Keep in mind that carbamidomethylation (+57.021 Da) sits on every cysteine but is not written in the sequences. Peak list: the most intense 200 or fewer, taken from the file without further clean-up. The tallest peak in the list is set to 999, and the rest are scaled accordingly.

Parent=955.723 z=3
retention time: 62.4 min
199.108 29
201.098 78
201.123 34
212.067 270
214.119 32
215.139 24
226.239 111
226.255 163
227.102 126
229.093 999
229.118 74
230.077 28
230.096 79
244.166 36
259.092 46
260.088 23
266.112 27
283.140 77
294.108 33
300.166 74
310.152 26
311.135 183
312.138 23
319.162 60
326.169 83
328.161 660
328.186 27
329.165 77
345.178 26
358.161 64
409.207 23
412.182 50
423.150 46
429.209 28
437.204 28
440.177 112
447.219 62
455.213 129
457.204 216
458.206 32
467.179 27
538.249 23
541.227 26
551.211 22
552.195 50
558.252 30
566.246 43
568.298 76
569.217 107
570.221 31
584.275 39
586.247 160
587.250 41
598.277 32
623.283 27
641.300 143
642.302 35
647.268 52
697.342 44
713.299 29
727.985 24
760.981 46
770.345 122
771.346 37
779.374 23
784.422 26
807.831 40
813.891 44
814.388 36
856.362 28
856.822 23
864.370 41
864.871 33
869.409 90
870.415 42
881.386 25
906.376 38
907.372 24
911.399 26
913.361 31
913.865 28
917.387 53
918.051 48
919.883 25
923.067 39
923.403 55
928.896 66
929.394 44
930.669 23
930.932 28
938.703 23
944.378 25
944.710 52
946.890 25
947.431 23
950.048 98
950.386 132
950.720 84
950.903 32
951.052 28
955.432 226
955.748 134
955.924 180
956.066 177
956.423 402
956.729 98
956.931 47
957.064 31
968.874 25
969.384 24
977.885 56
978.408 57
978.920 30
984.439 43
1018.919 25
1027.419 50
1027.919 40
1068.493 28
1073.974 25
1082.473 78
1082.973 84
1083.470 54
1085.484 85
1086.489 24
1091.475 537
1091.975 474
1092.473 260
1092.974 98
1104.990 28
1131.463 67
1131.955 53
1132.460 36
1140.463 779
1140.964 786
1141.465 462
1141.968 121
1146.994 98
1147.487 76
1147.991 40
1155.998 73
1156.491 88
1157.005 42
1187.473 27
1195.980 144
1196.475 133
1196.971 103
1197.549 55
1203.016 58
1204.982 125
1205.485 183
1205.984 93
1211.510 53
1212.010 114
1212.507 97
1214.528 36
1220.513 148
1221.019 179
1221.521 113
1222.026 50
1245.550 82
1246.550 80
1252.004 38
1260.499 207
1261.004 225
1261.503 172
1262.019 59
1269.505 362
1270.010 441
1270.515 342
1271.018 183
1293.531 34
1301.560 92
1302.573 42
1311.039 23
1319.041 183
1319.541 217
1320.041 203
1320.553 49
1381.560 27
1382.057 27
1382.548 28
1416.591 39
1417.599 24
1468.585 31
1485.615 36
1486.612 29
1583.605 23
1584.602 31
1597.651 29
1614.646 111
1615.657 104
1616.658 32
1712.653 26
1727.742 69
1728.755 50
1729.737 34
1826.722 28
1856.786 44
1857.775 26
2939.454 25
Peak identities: [(229.093, "b2"), (1140.964, "y20 2+ M+1"), (1140.463, "y20 2+"), (328.161, "b3"), (1091.475, "y20-H3PO4 2+"), (1091.975, "y20-H3PO4 2+ M+1"), (1141.465, "y20 2+ M+2"), (1270.010, "y22 2+ M+1"), (1269.505, "y22 2+"), (1270.515, "y22 2+ M+2"), (212.067, "b2-NH3"), (1092.473, "y20-H3PO4 2+ M+2"), (1261.004, "y22-H2O 2+ M+1"), (1319.541, "y23 2+ M+1"), (457.204, "b4"), (1260.499, "y22-H2O 2+"), (1320.041, "y23 2+ M+2"), (1319.041, "y23 2+"), (311.135, "b3-NH3"), (1205.485, "y21 2+ M+1"), (1271.018, "y22 2+ M+3"), (1221.019, "y22-H3PO4 2+ M+1"), (1261.503, "y22-H2O 2+ M+2"), (586.247, "b5"), (1220.513, "y22-H3PO4 2+"), (1195.980, "y21-H2O 2+"), (641.300, "y6"), (1196.475, "y21-H2O 2+ M+1"), (950.386, "p-NH3 3+ M+1"), (455.213, "VEEP internal"), (227.102, "EP internal"), (1204.982, "y21 2+"), (770.345, "y7"), (1141.968, "y20 2+ M+3"), (1221.521, "y22-H3PO4 2+ M+2"), (440.177, "b4-NH3"), (1614.646, "y15-H3PO4"), (569.217, "b5-NH3"), (1615.657, "y15-H3PO4 M+1"), (1196.971, "y21-H2O 2+ M+2"), (1092.974, "y20-H3PO4 2+ M+3"), (950.048, "p-NH3 3+"), (1205.984, "y21 2+ M+2"), (1301.560, "y12"), (869.409, "y8"), (1156.491, "y21-H3PO4 2+ M+1"), (1085.484, "y10"), (950.720, "p-NH3 3+ M+2"), (326.169, "PEV internal"), (230.096, "b2 M+1"), (201.098, "a2"), (329.165, "b3 M+1"), (568.298, "PEVEI internal"), (229.118, "VE internal"), (300.166, "a3"), (1155.998, "y21-H3PO4 2+"), (1727.742, "y16-H3PO4"), (1131.463, "y20-H2O 2+"), (928.896, "y17-H3PO4 2+"), (358.161, "VEE internal"), (447.219, "y4"), (319.162, "y3"), (977.885, "y17 2+"), (923.403, "p-H3PO4 3+ M+1"), (1131.955, "y20-H2O 2+ M+1"), (1027.419, "y18 2+"), (1222.026, "y22-H3PO4 2+ M+3"), (1728.755, "y16-H3PO4 M+1"), (1320.553, "y23 2+ M+3"), (259.092, "EE internal"), (929.394, "y17-H3PO4 2+ M+1"), (697.342, "PEVEIE internal"), (1856.786, "y17-H3PO4"), (984.439, "y9"), (870.415, "y8 M+1"), (1302.573, "y12 M+1"), (864.370, "y16-H3PO4 2+"), (587.250, "b5 M+1"), (807.831, "y15-H3PO4 2+"), (1027.919, "y18 2+ M+1"), (923.067, "p-H3PO4 3+"), (1416.591, "y13"), (584.275, "y5"), (771.346, "y7 M+1"), (1485.615, "y14-H3PO4"), (1214.528, "y11"), (1132.460, "y20-H2O 2+ M+2"), (642.302, "y6 M+1"), (201.123, "VE-CO internal"), (864.871, "y16-H3PO4 2+ M+1"), (458.206, "b4 M+1"), (1616.658, "y15-H3PO4 M+2"), (214.119, "NV internal"), (913.361, "y16 2+"), (570.221, "b5-NH3 M+1"), (558.252, "a5"), (1486.612, "y14-H3PO4 M+1"), (199.108, "EP-CO internal"), (951.052, "p-NH3 3+ M+3"), (429.209, "y4-H2O"), (913.865, "y16 2+ M+1"), (1857.775, "y17-H3PO4 M+1"), (310.152, "b3-H2O"), (968.874, "y17-H2O 2+"), (1417.599, "y13 M+1"), (1086.489, "y10 M+1"), (969.384, "y17-H2O 2+ M+1"), (856.822, "y15 2+"), (1311.039, "b24-H3PO4 2+"), (312.138, "b3-NH3 M+1")]
Leading candidate: NNVEEPEVEIES[Phospho]DSETDVEGHQGDK - 98%
Elemental formula: C112H174N31O55P; Monoisotopic mass: 2864.1509 Da; Explained intensity: 75%; Bonds covered: 19 of 24; Stretches of unproven order: P6-E7, E11-S12, G23-K25

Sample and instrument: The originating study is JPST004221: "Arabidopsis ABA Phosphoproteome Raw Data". Origin (species): Arabidopsis thaliana. Sample details: strain: Col-0; genotype: wild type; material: root; treatment: abscisic acid (ABA); dose: 50 µM; time: 0 min; extract: phosphopeptide enrichment (HAMMOC). The peptides result from digestion with trypsin. Peptides were fragmented with HCD and the spectra were recorded on Q Exactive.